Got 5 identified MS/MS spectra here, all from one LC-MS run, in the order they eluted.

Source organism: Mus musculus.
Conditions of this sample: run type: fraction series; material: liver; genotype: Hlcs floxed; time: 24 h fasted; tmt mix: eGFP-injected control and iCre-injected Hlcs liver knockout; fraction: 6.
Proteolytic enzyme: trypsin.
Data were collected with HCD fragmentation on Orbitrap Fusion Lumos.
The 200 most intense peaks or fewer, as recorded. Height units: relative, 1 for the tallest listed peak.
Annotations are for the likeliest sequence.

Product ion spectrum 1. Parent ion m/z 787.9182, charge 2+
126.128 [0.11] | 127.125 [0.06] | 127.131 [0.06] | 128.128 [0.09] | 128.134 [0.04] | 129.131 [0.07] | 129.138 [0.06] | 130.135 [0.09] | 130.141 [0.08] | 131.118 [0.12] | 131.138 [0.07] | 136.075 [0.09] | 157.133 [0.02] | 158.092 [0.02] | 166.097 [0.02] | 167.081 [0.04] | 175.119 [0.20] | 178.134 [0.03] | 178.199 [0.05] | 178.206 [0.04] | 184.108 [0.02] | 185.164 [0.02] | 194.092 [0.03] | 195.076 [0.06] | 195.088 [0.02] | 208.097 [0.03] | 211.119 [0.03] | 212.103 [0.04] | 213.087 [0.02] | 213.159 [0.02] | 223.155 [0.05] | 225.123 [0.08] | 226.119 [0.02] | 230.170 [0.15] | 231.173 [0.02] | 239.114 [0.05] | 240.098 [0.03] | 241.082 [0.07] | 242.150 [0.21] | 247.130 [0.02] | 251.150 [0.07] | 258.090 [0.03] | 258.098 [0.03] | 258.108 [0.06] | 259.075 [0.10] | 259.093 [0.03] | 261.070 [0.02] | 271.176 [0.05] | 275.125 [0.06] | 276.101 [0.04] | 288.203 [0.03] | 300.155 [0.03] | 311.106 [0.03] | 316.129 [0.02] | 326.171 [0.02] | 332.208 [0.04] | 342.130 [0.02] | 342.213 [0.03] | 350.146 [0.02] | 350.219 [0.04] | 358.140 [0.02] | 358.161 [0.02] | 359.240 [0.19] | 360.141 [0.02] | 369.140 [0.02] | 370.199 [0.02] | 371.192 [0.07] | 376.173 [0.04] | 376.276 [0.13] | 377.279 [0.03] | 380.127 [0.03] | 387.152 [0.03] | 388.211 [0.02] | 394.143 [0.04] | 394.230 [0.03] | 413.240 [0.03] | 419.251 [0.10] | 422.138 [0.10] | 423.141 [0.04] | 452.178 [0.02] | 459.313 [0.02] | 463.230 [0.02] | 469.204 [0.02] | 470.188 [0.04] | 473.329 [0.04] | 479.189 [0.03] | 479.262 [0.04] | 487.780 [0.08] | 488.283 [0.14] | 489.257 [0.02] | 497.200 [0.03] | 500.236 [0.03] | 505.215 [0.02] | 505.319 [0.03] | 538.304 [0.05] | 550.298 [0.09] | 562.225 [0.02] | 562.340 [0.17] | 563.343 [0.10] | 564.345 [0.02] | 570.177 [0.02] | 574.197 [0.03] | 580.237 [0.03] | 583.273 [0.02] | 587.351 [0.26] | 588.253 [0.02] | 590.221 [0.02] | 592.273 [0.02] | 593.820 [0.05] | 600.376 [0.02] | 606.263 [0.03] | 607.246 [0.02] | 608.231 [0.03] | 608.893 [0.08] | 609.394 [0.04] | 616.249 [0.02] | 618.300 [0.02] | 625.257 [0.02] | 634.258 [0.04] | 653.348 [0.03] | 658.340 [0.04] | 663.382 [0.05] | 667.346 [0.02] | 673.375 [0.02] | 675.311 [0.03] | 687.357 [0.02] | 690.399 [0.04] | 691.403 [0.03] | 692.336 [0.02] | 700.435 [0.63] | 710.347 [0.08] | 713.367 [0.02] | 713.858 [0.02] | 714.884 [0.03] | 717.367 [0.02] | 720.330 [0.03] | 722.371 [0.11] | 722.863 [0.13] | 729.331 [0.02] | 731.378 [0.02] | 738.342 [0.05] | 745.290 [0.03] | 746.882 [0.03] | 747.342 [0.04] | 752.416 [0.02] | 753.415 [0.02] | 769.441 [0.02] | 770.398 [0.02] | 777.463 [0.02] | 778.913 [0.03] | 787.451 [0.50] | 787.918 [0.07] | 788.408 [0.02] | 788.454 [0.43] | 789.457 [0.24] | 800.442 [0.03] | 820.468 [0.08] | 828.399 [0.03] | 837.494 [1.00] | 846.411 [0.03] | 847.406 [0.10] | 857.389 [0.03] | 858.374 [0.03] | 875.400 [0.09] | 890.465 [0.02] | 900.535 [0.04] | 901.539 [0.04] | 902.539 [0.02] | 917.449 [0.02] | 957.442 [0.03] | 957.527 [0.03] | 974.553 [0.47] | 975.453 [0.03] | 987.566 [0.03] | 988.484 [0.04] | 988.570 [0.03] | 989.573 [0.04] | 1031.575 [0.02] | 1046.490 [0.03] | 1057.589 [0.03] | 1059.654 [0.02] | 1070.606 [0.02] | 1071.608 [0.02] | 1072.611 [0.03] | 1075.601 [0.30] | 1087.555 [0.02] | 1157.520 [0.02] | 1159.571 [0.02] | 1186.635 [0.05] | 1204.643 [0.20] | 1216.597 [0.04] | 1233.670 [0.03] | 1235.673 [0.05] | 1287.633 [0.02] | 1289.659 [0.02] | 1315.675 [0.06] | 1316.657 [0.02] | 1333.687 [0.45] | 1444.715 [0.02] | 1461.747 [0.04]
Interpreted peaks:
mz,ion
837.494,y7
700.435,y6
974.553,y8
1333.687,y11
1075.601,y9
587.351,y5
242.150,b2
175.119,y1
1204.643,y10
359.240,y3
488.283,y4
722.863,y12-NH3(2+)
722.371,y12-H2O(2+)
126.128,reporter
847.406,a7
419.251,y7(2+)
875.400,b7
128.128,reporter
130.135,reporter
710.347,a6
225.123,b2-NH3
820.468,y7-NH3
130.141,reporter
487.780,y8(2+)
371.192,b3
787.918,precursor(2+)
131.138,reporter
129.131,reporter
241.082,EE-H2O internal
251.150,HL internal
129.138,reporter
1315.675,y11-H2O
127.131,reporter
258.108,QE internal
275.125,HH internal
127.125,reporter
538.304,y9(2+)
271.176,y2-NH3
738.342,b6
593.820,y10-H2O(2+)
1186.635,y10-H2O
223.155,HL-CO internal
239.114,TH internal
128.134,reporter
1216.597,b10
350.219,HLV internal
658.340,y11-H2O(2+)
479.262,HLVE internal
988.484,b8
1461.747,y12
376.173,THH internal
720.330,b6-H2O
957.527,y8-NH3
211.119,TH-CO internal
259.093,EE internal
342.213,y3-NH3
413.240,LVEA internal
1057.589,y9-H2O
858.374,b7-NH3
288.203,y2
240.098,QE-H2O internal
387.152,QEE internal
500.236,b4
857.389,b7-H2O
497.200,EETH internal
300.155,VEA internal
778.913,precursor-H2O(2+)
369.140,QEE-H2O internal
1087.555,b9
247.130,HH-CO internal
731.378,y12(2+)
158.092,y1-NH3
1316.657,y11-NH3
213.159,LV internal
342.130,EET-H2O internal
667.346,y11(2+)
1287.633,b11
185.164,LV-CO internal
358.161,THH-H2O internal
505.215,ETHH internal
388.211,HHL internal
583.273,b5-H2O
489.257,THHL internal
360.141,EET internal
1444.715,y12-NH3
Assignment: IQEETHHLVEAIR (0.99)
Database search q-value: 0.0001

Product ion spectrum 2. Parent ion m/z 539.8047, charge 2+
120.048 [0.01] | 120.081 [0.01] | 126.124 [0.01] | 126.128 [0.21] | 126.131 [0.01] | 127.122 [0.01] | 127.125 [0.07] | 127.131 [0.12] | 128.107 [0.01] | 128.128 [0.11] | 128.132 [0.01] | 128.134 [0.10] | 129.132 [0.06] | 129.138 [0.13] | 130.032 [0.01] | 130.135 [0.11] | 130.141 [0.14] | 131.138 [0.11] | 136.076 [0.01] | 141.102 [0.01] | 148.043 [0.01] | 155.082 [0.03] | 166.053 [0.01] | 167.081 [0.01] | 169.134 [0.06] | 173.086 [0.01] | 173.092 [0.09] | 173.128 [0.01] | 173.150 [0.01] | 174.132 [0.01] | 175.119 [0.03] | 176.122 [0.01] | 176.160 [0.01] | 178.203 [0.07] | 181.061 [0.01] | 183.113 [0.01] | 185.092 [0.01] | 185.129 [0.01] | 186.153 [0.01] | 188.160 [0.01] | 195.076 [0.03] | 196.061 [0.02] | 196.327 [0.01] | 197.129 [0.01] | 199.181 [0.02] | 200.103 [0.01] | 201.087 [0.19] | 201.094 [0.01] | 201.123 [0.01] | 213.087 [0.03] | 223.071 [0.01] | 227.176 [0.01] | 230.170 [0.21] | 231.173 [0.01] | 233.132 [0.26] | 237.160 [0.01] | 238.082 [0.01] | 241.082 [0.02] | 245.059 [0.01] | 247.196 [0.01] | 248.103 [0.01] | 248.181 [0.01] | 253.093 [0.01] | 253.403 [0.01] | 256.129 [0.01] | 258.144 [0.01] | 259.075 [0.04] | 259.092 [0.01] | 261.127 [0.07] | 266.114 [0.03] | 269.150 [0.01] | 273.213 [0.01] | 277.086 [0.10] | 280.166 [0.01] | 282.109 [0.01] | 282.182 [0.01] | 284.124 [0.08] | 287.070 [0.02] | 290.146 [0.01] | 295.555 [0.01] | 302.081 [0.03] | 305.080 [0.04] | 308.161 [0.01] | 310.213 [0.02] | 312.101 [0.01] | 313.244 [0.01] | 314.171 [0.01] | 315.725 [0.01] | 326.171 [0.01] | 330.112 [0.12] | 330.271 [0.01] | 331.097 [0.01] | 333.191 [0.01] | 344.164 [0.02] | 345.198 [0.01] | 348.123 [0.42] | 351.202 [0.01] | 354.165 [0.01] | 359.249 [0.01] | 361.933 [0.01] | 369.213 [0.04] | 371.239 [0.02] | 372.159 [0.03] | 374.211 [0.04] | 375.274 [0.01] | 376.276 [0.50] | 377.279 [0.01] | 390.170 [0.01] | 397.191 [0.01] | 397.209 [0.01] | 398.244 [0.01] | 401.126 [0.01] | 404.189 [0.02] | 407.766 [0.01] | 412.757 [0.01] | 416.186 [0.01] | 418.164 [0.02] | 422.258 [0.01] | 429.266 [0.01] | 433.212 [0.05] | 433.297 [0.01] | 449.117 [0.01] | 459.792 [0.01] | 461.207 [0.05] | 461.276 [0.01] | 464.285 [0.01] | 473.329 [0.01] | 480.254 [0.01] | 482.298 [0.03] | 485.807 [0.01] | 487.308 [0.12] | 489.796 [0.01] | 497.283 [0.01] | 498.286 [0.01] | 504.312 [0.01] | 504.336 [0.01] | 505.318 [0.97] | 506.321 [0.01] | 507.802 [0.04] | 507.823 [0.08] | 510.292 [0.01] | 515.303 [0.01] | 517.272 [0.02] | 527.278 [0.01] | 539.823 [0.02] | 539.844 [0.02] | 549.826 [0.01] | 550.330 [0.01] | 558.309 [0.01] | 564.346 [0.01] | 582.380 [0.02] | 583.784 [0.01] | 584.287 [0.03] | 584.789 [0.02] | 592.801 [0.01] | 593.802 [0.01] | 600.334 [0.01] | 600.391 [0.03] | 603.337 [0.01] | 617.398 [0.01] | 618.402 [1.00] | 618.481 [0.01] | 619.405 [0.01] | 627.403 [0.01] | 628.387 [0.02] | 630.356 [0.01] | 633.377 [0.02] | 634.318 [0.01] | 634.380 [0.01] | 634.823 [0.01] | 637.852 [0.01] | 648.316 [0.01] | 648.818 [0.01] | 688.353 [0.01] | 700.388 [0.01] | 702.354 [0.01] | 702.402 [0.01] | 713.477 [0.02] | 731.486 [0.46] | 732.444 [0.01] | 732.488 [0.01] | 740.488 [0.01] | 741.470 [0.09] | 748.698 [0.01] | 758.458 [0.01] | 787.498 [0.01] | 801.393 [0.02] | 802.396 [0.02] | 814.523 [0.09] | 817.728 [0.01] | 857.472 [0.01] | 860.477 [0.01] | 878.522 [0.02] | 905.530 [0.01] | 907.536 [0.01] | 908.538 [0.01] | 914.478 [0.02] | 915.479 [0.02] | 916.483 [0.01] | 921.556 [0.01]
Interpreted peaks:
mz,ion
618.402,y3
505.318,y2
376.276,y1
731.486,y4
348.123,b3
233.132,M[Oxidation]I-CO internal
230.170,whole tag
126.128,reporter
201.087,b2
130.141,reporter
129.138,reporter
487.308,y2-H2O
127.131,reporter
330.112,b3-H2O
128.128,reporter
131.138,reporter
130.135,reporter
128.134,reporter
277.086,EM[Oxidation] internal
173.092,a2
814.523,y5-CH4SO
284.124,b3-CH4SO
261.127,M[Oxidation]I internal
127.125,reporter
129.132,reporter
461.207,b4
433.212,a4
259.075,EM[Oxidation]-H2O internal
507.802,precursor-CH4SO(2+)
374.211,M[Oxidation]II internal
600.391,y3-H2O
372.159,EM[Oxidation]I-H2O internal
199.181,II-CO internal
878.522,y5
713.477,y4-H2O
377.279,y1 iso1
390.170,EM[Oxidation]I internal
231.173,whole tag iso1
619.405,y3 iso1
359.249,y1-NH3
397.209,b4-CH4SO
126.131,reporter
506.321,y2 iso1
510.292,b5-CH4SO
732.488,y4 iso1
227.176,II internal
127.122,reporter
128.132,reporter
126.124,reporter
Assignment: AEM[Oxidation]IIEK[TMT6plex] (0.99)
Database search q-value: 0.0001

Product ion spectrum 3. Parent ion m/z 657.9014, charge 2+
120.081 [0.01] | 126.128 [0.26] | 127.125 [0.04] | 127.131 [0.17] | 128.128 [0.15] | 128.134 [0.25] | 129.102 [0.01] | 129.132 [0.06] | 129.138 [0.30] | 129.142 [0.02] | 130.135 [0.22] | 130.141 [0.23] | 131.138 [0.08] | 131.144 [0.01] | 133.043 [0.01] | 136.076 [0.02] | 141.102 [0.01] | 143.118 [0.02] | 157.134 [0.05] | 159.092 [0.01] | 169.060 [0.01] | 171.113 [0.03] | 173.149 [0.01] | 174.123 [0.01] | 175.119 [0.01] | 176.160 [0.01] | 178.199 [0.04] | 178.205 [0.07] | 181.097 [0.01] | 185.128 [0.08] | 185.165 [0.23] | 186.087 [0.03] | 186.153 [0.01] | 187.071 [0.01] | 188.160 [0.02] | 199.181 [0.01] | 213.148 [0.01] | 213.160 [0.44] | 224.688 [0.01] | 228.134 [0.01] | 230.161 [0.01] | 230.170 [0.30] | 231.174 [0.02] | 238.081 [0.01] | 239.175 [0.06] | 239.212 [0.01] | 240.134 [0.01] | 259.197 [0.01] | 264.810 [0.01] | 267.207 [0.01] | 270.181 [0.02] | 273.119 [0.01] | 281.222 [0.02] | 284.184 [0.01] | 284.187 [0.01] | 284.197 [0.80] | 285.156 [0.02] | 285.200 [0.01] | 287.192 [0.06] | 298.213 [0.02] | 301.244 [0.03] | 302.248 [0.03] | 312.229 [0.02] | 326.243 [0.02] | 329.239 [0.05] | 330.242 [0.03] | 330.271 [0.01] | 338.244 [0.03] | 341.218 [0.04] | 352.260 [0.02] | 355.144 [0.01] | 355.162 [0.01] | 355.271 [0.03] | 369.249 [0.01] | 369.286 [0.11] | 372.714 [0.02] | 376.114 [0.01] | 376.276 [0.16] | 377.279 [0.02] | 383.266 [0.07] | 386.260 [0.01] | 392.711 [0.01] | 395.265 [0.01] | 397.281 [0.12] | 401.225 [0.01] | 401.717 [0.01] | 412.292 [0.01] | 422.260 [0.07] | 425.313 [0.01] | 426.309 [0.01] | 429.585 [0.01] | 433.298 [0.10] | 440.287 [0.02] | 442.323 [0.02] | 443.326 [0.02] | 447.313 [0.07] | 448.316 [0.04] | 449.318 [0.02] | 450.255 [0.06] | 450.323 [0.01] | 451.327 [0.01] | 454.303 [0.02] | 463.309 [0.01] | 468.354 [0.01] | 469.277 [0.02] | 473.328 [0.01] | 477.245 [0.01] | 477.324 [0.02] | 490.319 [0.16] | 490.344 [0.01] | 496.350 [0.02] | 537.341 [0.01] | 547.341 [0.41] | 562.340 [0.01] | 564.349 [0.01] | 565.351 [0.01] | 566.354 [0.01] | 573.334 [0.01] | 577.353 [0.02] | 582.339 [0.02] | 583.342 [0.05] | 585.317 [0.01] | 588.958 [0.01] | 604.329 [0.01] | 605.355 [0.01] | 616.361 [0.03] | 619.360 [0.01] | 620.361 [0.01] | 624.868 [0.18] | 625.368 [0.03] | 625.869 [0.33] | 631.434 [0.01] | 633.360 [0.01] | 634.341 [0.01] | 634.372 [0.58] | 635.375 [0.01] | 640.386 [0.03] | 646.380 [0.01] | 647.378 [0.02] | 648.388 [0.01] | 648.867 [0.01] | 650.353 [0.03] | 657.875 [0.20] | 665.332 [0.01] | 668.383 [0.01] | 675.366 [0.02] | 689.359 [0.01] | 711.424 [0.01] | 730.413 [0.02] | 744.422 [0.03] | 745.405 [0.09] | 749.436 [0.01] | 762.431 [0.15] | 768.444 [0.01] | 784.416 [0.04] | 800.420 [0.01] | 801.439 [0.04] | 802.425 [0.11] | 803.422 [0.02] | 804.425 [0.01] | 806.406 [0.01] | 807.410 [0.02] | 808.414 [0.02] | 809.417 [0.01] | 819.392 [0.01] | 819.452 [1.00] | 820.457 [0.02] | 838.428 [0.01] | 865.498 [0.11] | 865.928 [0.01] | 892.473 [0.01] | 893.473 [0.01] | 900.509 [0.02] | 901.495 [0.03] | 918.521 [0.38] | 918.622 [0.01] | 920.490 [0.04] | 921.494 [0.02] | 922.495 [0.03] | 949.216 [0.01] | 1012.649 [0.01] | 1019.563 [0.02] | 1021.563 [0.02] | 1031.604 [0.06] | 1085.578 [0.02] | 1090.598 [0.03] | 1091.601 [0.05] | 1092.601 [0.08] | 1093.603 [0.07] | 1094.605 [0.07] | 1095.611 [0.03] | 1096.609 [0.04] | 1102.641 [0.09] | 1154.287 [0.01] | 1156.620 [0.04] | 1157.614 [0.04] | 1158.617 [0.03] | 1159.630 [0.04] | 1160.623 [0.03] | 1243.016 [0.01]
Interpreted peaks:
mz,ion
819.452,y7
284.197,b3
634.372,y5
213.160,b2
547.341,y4
918.521,y8
129.138,reporter
230.170,whole tag
126.128,reporter
128.134,reporter
185.165,a2
130.141,reporter
130.135,reporter
127.131,reporter
376.276,y1
490.319,y3
762.431,y6
128.128,reporter
397.281,b4
802.425,y7-NH3
369.286,a4
433.298,y2
745.405,y6-NH3
1102.641,y10
131.138,reporter
185.128,AL internal
383.266,VALV internal
1031.604,y9
129.132,reporter
157.134,AL-CO internal
127.125,reporter
341.218,ALVG internal
801.439,y7-H2O
744.422,y6-H2O
922.495,b11-NH3
186.087,GQ internal
171.113,VA internal
901.495,y8-NH3
616.361,y5-H2O
285.156,VGQ internal
231.174,whole tag iso1
803.422,y7-NH3 iso1
270.181,LVG internal
372.714,y6-H2O(2+)
820.457,y7 iso1
143.118,VA-CO internal
900.509,y8-H2O
496.350,b5
377.279,y1 iso1
129.142,reporter
804.425,y7-NH3 iso2
468.354,a5
273.119,GQS internal
401.717,y7-NH3(2+)
285.200,b3 iso1
635.375,y5 iso1
131.144,reporter
401.225,y7-H2O(2+)
Assignment: IVALVGQSGGGK[TMT6plex] (0.99)
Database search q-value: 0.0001

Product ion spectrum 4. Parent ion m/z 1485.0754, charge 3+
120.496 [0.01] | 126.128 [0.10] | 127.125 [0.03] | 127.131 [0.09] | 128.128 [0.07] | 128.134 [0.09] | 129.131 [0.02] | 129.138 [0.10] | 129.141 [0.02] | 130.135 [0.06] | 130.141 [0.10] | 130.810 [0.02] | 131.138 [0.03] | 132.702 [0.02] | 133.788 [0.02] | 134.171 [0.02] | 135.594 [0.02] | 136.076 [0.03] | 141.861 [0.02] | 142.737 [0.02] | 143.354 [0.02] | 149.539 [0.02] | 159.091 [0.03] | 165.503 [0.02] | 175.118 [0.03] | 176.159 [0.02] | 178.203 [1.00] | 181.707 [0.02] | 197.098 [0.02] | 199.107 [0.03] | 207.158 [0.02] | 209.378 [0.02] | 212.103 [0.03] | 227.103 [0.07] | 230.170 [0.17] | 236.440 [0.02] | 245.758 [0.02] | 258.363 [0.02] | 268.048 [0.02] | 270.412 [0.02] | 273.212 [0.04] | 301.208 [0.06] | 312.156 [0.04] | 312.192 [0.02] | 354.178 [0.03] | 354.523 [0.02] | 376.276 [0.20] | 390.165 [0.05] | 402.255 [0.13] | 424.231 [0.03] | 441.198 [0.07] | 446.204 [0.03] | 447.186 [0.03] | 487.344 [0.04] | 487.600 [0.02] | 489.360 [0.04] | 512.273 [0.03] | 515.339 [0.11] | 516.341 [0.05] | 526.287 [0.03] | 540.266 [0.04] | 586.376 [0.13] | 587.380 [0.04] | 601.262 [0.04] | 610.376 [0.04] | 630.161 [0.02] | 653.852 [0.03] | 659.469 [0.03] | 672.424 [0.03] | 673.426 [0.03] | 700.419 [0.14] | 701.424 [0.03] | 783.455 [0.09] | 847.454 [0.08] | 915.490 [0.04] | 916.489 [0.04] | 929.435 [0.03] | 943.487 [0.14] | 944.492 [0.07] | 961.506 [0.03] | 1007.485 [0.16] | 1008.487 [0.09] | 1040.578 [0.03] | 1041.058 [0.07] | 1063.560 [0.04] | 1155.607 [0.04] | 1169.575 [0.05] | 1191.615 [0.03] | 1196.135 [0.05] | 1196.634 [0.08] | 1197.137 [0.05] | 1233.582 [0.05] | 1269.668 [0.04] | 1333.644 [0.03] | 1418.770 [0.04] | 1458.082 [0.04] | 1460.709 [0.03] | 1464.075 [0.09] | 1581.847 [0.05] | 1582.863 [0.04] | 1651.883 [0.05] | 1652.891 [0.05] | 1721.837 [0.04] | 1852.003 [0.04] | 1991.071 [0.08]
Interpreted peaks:
mz,ion
376.276,y1
230.170,whole tag
1007.485,b7
700.419,b5
943.487,b7-CH4SO
402.255,b2
586.376,b4
515.339,b3
130.141,reporter
126.128,reporter
129.138,reporter
1008.487,b7 iso1
783.455,b6-CH4SO
128.134,reporter
127.131,reporter
1196.634,y19(2+) iso1
847.454,b6
128.128,reporter
441.198,PVDE internal
944.492,b7-CH4SO iso1
130.135,reporter
301.208,b1
1652.891,y12 iso1
390.165,PEY internal
1169.575,b9-CH4SO
1197.137,y19(2+) iso2
1233.582,b9
516.341,b3 iso1
1651.883,y12
1196.135,y19(2+)
1063.560,y7
1269.668,y20(2+)
487.344,a3
1852.003,y14
587.380,b4 iso1
312.156,PVD internal
273.212,a1
540.266,PVDEV internal
136.076,Imm-Y
131.138,reporter
446.204,IANM[Oxidation] internal
127.125,reporter
1460.709,b12-CH4SO
673.426,a5 iso1
1191.615,y8
672.424,a5
701.424,b5 iso1
447.186,PEYG internal
129.131,reporter
129.141,reporter
Assignment: [TMT6plex]-ATIANM[Oxidation]C[Carbamidomethyl]PEYGATAAFFPVDEVSIAYLLQTGREEDK[TMT6plex] at M+1 (0.90)
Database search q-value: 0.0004

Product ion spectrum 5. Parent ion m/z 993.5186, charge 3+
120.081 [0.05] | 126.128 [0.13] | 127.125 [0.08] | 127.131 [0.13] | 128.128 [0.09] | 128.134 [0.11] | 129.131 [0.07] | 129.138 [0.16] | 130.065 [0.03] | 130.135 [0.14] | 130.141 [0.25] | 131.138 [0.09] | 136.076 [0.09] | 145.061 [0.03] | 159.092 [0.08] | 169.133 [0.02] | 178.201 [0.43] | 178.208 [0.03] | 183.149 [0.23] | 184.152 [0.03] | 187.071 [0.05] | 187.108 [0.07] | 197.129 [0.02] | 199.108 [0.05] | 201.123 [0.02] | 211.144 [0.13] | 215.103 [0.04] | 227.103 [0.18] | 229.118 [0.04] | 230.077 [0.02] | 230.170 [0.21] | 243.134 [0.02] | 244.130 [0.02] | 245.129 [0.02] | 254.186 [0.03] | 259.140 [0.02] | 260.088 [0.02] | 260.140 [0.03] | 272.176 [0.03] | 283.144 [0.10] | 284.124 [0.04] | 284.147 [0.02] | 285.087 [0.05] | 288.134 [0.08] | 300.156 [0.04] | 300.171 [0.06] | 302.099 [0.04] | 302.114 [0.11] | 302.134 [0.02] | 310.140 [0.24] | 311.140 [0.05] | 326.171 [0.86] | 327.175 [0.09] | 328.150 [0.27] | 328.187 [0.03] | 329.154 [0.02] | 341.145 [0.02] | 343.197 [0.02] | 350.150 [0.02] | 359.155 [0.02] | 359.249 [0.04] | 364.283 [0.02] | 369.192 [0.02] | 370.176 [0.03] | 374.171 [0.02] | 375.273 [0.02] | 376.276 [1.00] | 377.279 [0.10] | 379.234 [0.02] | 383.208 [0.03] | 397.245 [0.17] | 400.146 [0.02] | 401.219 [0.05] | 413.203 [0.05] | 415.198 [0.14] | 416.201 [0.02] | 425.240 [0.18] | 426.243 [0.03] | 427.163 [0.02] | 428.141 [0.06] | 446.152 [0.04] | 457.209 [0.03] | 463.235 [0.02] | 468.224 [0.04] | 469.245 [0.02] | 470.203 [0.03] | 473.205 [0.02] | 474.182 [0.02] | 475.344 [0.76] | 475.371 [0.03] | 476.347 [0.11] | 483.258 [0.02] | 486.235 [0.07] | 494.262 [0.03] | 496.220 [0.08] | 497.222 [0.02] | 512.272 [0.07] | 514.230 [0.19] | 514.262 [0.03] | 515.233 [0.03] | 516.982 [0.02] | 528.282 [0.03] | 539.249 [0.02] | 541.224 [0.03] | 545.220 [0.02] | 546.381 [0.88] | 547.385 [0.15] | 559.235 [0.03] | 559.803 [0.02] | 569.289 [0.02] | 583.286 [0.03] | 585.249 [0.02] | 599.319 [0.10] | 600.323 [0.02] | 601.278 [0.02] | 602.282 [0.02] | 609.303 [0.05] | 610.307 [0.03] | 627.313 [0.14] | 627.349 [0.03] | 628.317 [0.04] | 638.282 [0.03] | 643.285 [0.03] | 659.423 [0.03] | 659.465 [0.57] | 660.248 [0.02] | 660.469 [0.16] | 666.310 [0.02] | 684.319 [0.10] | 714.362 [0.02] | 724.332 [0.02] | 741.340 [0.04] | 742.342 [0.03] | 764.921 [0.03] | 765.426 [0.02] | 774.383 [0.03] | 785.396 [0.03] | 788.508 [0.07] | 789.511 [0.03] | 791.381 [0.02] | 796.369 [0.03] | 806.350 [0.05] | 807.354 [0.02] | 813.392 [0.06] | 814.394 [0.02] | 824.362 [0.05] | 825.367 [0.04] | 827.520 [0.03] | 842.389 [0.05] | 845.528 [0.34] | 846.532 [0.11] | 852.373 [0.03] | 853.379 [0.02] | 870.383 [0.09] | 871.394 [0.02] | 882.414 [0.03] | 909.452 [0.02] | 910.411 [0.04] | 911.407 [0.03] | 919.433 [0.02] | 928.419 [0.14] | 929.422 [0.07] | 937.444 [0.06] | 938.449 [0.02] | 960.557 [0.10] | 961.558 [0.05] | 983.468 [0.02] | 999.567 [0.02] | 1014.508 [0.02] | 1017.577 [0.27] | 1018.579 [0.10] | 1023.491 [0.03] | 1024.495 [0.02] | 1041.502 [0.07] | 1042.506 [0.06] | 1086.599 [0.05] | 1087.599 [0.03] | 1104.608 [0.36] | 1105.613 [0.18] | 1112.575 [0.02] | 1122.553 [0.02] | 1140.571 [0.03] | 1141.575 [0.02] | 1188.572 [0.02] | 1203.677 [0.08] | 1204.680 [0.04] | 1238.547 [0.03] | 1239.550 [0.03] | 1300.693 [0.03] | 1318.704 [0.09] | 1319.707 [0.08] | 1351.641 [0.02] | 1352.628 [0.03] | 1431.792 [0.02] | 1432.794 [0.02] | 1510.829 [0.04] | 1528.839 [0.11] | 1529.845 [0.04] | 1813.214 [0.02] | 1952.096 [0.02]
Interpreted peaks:
mz,ion
376.276,y1
546.381,y3
326.171,PLD internal
475.344,y2
659.465,y4
1104.608,y9
845.528,y6
1017.577,y8
328.150,PET internal
130.141,reporter
310.140,PET-H2O internal
183.149,PL-CO internal
230.170,whole tag
514.230,PETW internal
1105.613,y9 iso1
425.240,DLVP internal
227.103,PE internal
129.138,reporter
660.469,y4 iso1
547.385,y3 iso1
130.135,reporter
627.313,PETWI internal
415.198,IWD internal
126.128,reporter
211.144,PL internal
127.131,reporter
846.532,y6 iso1
128.134,reporter
476.347,y2 iso1
302.114,WD internal
1528.839,y13
283.144,a2
960.557,y7
377.279,y1 iso1
1018.579,y8 iso1
131.138,reporter
327.175,PLD internal iso1
128.128,reporter
1318.704,y11
136.076,Imm-Y
1319.707,y11 iso1
127.125,reporter
288.134,TW internal
1203.677,y10
159.092,Imm-W
129.131,reporter
788.508,y5
187.108,VS internal
512.272,PLDVS internal
813.392,PETWIW internal
937.444,b7
300.171,WI internal
401.219,TWI internal
806.350,b6-H2O
120.081,Imm-F
187.071,GE internal
961.558,y7 iso1
824.362,b6
1086.599,y9-H2O
199.108,PE-CO internal
311.140,PET-H2O internal iso1
300.156,GEL internal
1529.845,y13 iso1
1510.829,y13-H2O
302.099,DGE internal
628.317,PETWI internal iso1
359.249,y1-NH3
825.367,b6 iso1
215.103,DV internal
229.118,DL internal
1204.680,y10 iso1
284.124,DVS-H2O internal
1239.550,b9 iso1
272.176,WI-CO internal
260.140,TW-CO internal
1238.547,b9
426.243,DLVP internal iso1
1087.599,y9-H2O iso1
638.282,b5
145.061,SG internal
328.187,DLV internal
383.208,TWI-H2O internal
764.921,y13(2+)
1300.693,y11-H2O
827.520,y6-H2O
796.369,a6
514.262,WDLV internal
184.152,PL-CO internal iso1
789.511,y5 iso1
515.233,PETW internal iso1
528.282,IWDL internal
601.278,WIWD internal
938.449,b7 iso1
197.129,VP internal
1431.792,y12
260.088,SGD internal
765.426,y13(2+) iso1
569.289,PLDVSG internal
814.394,PETWIW internal iso1
374.171,FPE internal
416.201,IWD internal iso1
1432.794,y12 iso1
302.134,DVS internal
807.354,b6-H2O iso1
169.133,VP-CO internal
909.452,a7
1351.641,b10
245.129,FP internal
999.567,y8-H2O
329.154,PET internal iso1
919.433,b7-H2O
244.130,VSG internal
230.077,GDG internal
359.155,DVSG internal
284.147,a2 iso1
602.282,WIWD internal iso1
201.123,DL-CO internal
243.134,EL internal
Assignment: YFPETWIWDLVPLDVSGDGELAVK[TMT6plex] (0.99)
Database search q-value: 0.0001